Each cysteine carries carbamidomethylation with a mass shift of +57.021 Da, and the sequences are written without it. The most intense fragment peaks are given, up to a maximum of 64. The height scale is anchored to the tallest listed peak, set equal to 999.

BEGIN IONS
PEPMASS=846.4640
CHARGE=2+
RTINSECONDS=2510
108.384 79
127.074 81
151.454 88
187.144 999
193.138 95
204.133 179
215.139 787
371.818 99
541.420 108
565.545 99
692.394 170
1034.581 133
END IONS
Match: TIITNDGATILDFLGK
Chance of being right: 90%
Lower-ranked matches: none in contention
Molecular formula: C76H126N18O25
Calculated mass: 1690.9142 Da
Share of listed intensity explained: 78%
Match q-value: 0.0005
Precursor neutral mass: 1690.913 Da
Residues whose order the peaks leave open: T1-I2, I3-D6, G7-I10, L11-L14, G15-K16
Fragment matches:
187.14,a2+
204.13,y2+
215.14,b2+
692.39,y6+
1034.58,y10+

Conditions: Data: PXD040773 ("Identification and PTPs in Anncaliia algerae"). Sample source (organism): Anncaliia algerae. The sample: material: purified polar tubes from germinated spores; extract: sequential extract: 2.5% SDS, then 2.5% SDS with 100 mM DTT. enzyme=trypsin. Which instrument and fragmentation? Q Exactive HF and HCD.